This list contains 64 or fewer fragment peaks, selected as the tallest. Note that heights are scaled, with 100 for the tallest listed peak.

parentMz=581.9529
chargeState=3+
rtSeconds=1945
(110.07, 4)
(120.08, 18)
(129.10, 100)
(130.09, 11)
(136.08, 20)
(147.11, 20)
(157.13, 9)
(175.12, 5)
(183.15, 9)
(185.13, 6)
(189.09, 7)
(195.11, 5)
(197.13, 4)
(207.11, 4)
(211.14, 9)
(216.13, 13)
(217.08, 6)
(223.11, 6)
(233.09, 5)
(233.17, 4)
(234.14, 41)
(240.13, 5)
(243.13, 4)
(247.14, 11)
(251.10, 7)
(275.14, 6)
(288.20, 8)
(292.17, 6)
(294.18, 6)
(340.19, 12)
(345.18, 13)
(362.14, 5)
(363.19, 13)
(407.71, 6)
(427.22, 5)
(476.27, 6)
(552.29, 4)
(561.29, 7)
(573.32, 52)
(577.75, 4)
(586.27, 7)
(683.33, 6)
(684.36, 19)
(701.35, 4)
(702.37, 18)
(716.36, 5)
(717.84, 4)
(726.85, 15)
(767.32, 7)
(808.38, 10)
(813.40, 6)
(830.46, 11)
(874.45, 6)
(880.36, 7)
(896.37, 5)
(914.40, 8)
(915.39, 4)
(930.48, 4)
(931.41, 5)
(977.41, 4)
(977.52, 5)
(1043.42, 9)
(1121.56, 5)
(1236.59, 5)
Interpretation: KYSEDGSFKEPLESK
How sure: near certain, 99%
Other possibilities: none
Mass error: +0.3 ppm | Matched intensity: 78% | From protein: Leukemia NUP98 fusion partner 1 (LNP1, A1A4G5) | Neutral mass: 1742.837 Da
Interpreted peaks:
147.11  y1
234.14  y2
363.19  y3
476.27  y4
573.32  y5
702.37  y6
830.46  y7
561.29  y10^2+
683.33  y12^2+
726.85  y13^2+
808.38  y14^2+
292.17  b2
767.32  b7
914.40  b8
586.27  b10^2+
129.10  y1-H2O
130.09  y1-NH3
216.13  y2-H2O
345.18  y3-H2O
684.36  y6-H2O
552.29  y10-H2O^2+
717.84  y13-H2O^2+
275.14  b2-NH3
896.37  b8-H2O
577.75  b10-NH3^2+
183.15  int. PL-CO
189.09  int. SE-CO
211.14  int. PL
217.08  int. SE
223.11  int. YS-CO
233.09  int. YS-H2O
243.13  int. LE
251.10  int. YS
340.19  int. EPL
427.22  int. PLES
120.08  immonium F
136.08  immonium Y

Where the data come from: Taxonomy: Homo sapiens. Sample details: clinical group: histologically normal; time: adult; material: retina; extract: basic reversed-phase peptide fractionation; method: basic reversed-phase fractionation, LTQ Orbitrap Elite; fraction: 17. The sample was digested using trypsin. Fragmentation = HCD.